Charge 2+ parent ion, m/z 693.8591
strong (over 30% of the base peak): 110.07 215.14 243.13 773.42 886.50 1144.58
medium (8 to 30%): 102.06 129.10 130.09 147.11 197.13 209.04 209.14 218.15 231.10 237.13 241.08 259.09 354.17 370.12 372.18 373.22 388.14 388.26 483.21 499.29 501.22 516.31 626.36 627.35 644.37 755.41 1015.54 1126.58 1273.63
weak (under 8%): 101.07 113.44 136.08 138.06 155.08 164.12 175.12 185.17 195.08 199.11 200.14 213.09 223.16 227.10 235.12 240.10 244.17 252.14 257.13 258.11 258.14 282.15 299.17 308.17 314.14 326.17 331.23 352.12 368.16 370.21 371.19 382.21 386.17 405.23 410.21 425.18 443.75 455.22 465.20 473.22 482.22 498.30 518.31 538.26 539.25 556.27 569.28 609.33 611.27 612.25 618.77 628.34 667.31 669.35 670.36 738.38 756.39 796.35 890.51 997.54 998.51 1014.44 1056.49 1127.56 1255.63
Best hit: IEEELEQQGLAK (high)
Modified residues: none
Formula: C59H99N15O23
Calculated mass: 1385.7038 Da
Mass error: -0.1 ppm
Explained intensity: 72%
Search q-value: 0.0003
Order not fixed by the main ion series: none
Ion assignments:
ion	m/z
imm(Q)	101.07
imm(E)	102.06
y1-H2O	129.10
y1-NH3	130.09
y1	147.11
y2-H2O	200.14
a2	215.14
y2	218.15
int(EE-CO)	231.10
int(EQ-H2O)	240.10
int(EE-H2O)	241.08
b2	243.13
int(QQ)	257.13
int(EQ)	258.11
int(EE)	259.09
int(QGL)	299.17
int(QQG)	314.14
y3	331.23
b3-H2O	354.17
int(EQQ-H2O)	368.16
int(EEE-H2O)	370.12
int(QGLA)	370.21
int(LEQ)	371.19
b3	372.18
int(EQQ)	386.17
int(EEE)	388.14
y4	388.26
y8^2	443.75
a4	473.22
b4-H2O	483.21
y5-NH3	499.29
b4	501.22
y5	516.31
y6-NH3	627.35
y6	644.37
y7-H2O	755.41
y7-NH3	756.39
y7	773.42
y8	886.50
y9-H2O	997.54
y9-NH3	998.51
y9	1015.54
b9	1056.49
y10-H2O	1126.58
y10-NH3	1127.56
y10	1144.58
y11-H2O	1255.63
y11	1273.63

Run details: Organism: Trichuris suis. Protein digestion was performed with trypsin. The mass spectrometer was Q Exactive.